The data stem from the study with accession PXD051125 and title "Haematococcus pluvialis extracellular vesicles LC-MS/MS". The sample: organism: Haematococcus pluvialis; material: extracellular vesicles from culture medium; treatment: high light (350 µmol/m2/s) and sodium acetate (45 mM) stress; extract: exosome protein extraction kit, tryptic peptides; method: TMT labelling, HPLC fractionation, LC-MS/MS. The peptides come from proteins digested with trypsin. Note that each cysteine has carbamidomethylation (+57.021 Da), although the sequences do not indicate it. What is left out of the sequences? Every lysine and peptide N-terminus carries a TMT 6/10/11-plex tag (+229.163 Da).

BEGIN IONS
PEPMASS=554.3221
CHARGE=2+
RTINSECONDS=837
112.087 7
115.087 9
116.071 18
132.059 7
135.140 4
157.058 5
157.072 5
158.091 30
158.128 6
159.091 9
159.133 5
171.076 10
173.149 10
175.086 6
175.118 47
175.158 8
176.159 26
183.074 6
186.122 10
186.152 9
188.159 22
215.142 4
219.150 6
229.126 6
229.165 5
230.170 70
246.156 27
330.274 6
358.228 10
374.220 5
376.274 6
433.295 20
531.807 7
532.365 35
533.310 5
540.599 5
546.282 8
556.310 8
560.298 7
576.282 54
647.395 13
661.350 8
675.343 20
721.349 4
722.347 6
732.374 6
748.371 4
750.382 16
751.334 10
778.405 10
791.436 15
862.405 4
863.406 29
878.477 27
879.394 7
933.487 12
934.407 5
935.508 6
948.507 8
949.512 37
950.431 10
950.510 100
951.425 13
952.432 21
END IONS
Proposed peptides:
- SGSDVGK (very strong, 99%)
Modified residues: only the fixed ones
Elemental formula: C41[13C]8H84N10[15N]2O16
Precursor error: -3.7 ppm
Matched intensity: 26%
Backbone bonds with an ion: 6 of 6
Neutral mass: 1106.630 Da
Order not fixed by the main ion series: none
Ion assignments:
cleaved tag	230.170
b2	374.220
y1	376.274
y2	433.295
y3	532.365
b4	576.282
y4	647.395
b5	675.343
b6	732.374
y6	791.436